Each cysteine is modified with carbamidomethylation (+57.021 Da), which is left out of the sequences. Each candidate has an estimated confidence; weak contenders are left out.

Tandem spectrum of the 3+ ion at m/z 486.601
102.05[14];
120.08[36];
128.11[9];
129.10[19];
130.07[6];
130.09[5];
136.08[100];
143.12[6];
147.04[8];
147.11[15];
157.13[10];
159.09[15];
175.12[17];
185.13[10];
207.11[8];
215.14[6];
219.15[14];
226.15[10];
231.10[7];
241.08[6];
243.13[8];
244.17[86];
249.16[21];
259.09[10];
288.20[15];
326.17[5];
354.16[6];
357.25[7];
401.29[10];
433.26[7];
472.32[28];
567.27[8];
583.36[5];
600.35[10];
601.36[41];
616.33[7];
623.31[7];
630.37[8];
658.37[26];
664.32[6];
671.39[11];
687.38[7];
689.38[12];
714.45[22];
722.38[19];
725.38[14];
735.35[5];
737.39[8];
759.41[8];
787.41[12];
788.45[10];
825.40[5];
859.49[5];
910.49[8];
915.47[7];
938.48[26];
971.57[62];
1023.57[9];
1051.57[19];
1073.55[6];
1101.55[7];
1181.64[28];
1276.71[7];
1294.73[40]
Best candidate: YLRPQEAGWIPK (confidence 99%)
Mods: none | Chemical formula: C69H104N18O17 | Theoretical neutral mass: 1456.7827 Da | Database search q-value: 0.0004 | Measured neutral mass: 1456.781 Da
Peak assignments: 147.11 -> y(1), 244.17 -> y(2), 357.25 -> y(3), 600.35 -> y(5), 671.39 -> y(6), 1181.64 -> y(10), 1294.73 -> y(11), 433.26 -> b(3), 658.37 -> b(5), 787.41 -> b(6), 915.47 -> b(8), 1101.55 -> b(9), 129.10 -> y(1)-H2O, 130.09 -> y(1)-NH3, 226.15 -> y(2)-H2O, 1276.71 -> y(11)-H2O, 249.16 -> a(2), 630.37 -> a(5), 759.41 -> a(6), 1073.55 -> a(9), 102.05 -> E immonium, 136.08 -> Y immonium, 159.09 -> W immonium

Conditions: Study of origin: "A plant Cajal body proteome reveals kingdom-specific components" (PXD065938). The sample originates from Nicotiana benthamiana. Experimental condition: material: leaf nuclear fractions and isolated Cajal bodies; extract: fluorescence-activated sorted nuclei and particles, crosslink reversed; method: label-free, Orbitrap Exploris 480, top20 HCD; pooled peak list. Protein cleavage by trypsin. Processing: isotope clusters collapsed and converted to charge 1; other peaks left as measured.